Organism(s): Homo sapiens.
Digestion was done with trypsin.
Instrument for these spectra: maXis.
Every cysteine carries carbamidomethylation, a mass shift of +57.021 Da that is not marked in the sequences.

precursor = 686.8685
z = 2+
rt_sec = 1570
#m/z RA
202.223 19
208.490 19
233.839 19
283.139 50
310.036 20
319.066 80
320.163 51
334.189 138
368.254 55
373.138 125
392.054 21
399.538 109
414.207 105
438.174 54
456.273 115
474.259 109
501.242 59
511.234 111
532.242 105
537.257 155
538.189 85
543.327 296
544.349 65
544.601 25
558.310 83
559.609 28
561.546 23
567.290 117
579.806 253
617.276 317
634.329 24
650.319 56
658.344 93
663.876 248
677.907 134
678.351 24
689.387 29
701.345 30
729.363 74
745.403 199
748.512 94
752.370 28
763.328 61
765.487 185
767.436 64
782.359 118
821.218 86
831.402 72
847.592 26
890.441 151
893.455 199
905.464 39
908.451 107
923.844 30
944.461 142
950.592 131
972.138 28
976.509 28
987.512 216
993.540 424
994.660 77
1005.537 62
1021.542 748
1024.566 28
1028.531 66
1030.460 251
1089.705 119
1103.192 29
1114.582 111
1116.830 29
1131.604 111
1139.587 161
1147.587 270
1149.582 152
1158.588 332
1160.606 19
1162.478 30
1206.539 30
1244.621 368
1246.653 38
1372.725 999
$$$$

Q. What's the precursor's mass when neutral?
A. M = (m/z − 1.00728) × 2 = 1371.722 Da.

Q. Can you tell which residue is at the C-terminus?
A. Residue: valine (V).

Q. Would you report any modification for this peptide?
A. The answer is no.

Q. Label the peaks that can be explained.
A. [(1147.587, "y10"), (1244.621, "y11"), (543.327, "b5"), (908.451, "b8"), (1021.542, "b9"), (1158.588, "b10"), (579.806, "b10^2+"), (334.189, "y3-H2O"), (890.441, "b8-H2O"), (993.540, "a9"), (678.351, "parent-NH3^2+"), (1372.725, "parent")]

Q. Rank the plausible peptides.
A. KPVAFSDYIHPV (prob. 98%)

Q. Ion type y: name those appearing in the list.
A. y10 and y11.

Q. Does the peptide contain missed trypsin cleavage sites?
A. The peptide contains none.